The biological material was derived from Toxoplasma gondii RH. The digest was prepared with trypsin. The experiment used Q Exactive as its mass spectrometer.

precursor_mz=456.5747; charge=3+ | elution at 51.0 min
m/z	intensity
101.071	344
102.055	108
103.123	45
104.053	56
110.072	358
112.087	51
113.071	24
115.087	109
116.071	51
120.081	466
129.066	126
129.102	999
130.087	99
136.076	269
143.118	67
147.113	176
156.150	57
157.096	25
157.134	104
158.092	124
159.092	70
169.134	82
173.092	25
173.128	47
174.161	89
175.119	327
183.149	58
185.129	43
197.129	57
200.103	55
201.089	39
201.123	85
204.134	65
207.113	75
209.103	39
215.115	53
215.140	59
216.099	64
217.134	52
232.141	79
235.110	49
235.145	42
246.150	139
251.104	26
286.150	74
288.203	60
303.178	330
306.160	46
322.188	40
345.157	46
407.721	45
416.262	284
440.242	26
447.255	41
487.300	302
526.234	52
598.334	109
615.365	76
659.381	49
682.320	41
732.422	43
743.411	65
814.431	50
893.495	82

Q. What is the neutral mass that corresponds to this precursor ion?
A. That works out to 1366.702 Da: (m/z − 1.00728) × 3.

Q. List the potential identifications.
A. FSQYVGAQAIAGR (0.99)

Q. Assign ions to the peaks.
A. [(120.081, "immonium F"), (101.071, "immonium Q"), (303.178, "y3"), (175.119, "y1"), (487.300, "y5"), (416.262, "y4"), (136.076, "immonium Y"), (158.092, "y1-NH3"), (598.334, "y6-NH3"), (232.141, "y2"), (615.365, "y6"), (207.113, "a2"), (286.150, "y3-NH3"), (743.411, "y8"), (215.115, "y2-NH3"), (526.234, "b4"), (112.087, "immonium R-NH3"), (235.110, "b2"), (345.157, "b3-H2O"), (682.320, "b6")]

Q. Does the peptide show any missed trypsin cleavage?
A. None were missed.

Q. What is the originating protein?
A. Small ribosomal subunit protein uS2 (Q8MPF7), residues 91 to 103.

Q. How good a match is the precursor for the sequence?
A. Theoretical m/z 456.5737; mass error +2.1 ppm.